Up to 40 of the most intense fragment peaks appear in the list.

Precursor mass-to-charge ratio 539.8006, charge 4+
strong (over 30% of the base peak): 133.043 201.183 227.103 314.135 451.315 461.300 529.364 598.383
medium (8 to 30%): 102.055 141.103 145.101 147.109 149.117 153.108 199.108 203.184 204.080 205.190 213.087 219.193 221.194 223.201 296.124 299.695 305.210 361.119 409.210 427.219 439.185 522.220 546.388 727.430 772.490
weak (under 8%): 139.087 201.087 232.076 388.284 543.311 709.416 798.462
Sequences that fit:
1. LK[iTRAQ8plex]PEPDTLC[Carbamidomethyl]AEFK[iTRAQ8plex] | 0.99
Formula: C83[13C]14H158N22[15N]2O28S
Calculated monoisotopic mass: 2155.1809 Da
Precursor mass error: -3.5 ppm
Cleavages seen: 7 of 12
Neutral mass: 2155.173 Da
Interpreted peaks:
y1	451.32
y2	598.38
y2^2	299.70
y3	727.43
y4	798.46
b2	546.39
b4	772.49
b7^2	543.31
y3-H2O	709.42
b2-NH3	529.36
internal-PDT-H2O	296.12
internal-PDT	314.14
internal-PDTL	427.22
immonium E	102.06
immonium C(cam)	133.04
tag ion	305.21

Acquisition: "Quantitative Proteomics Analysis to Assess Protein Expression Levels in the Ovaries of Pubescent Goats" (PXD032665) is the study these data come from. Origin (species): Capra hircus. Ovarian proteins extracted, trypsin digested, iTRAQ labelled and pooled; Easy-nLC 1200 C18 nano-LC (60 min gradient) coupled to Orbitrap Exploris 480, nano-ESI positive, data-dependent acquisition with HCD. Digestion enzyme: trypsin.